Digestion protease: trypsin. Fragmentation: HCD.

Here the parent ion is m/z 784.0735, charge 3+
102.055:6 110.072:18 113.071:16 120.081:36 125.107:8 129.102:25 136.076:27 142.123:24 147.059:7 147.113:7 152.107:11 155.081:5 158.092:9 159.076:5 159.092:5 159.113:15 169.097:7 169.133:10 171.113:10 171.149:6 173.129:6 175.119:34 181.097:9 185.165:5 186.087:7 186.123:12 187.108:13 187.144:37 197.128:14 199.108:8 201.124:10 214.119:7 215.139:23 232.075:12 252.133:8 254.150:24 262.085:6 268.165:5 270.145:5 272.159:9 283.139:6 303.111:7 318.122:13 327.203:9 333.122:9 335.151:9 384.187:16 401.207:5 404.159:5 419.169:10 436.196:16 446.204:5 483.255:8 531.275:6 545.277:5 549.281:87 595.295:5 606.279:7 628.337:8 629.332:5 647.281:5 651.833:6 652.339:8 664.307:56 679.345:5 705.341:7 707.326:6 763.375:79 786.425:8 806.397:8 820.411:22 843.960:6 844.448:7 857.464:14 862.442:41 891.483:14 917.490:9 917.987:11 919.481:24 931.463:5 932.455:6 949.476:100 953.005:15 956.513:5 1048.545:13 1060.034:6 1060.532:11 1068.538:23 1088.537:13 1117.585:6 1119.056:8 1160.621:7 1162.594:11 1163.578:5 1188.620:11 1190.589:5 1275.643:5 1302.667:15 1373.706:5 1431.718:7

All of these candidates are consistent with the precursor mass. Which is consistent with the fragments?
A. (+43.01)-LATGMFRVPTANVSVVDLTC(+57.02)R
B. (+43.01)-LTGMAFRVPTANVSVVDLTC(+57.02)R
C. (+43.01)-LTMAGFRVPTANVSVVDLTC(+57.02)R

Answer: B, (+43.01)-LTGMAFRVPTANVSVVDLTC(+57.02)R. Compare the matched b and y ions: 20 for A, 22 for B and 20 for C.

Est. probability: 99%
Annotation: 120.081 = imm(F); 129.102 = a1; 158.092 = y1-NH3; 159.076 = int(TG); 159.113 = int(VS-CO); 169.097 = int(VS-H2O); 169.133 = int(VP-CO); 171.113 = int(PT-CO); 175.119 = y1; 181.097 = int(PT-H2O); 186.087 = int(AN); 186.123 = int(NV-CO); 187.108 = int(VS); 187.144 = int(LT-CO); 197.128 = int(VP); 199.108 = int(PT); 214.119 = int(NV); 215.139 = int(LT); 252.133 = int(PTA-H2O); 262.085 = int(TC(+57.02)); 270.145 = int(PTA); 318.122 = y2-NH3; 335.151 = y2; 384.187 = int(PTAN); 419.169 = y3-NH3; 436.196 = y3; 446.204 = b4; 483.255 = int(PTANV); 531.275 = y4-H2O; 549.281 = y4; 647.281 = y5-NH3; 651.833 = b12²⁺; 652.339 = b12²⁺+i; 664.307 = b6; 763.375 = y6; 820.411 = b7; 843.960 = b16²⁺; 862.442 = y7; 891.483 = a8; 917.490 = y16²⁺; 917.987 = y16²⁺+i; 919.481 = b8; 931.463 = y8-H2O; 932.455 = y8-NH3; 949.476 = y8; 953.005 = y17²⁺; 1048.545 = y9; 1088.537 = b20²⁺; 1117.585 = b10; 1160.621 = a11; 1162.594 = y10; 1188.620 = b11; 1302.667 = b12; 1431.718 = y13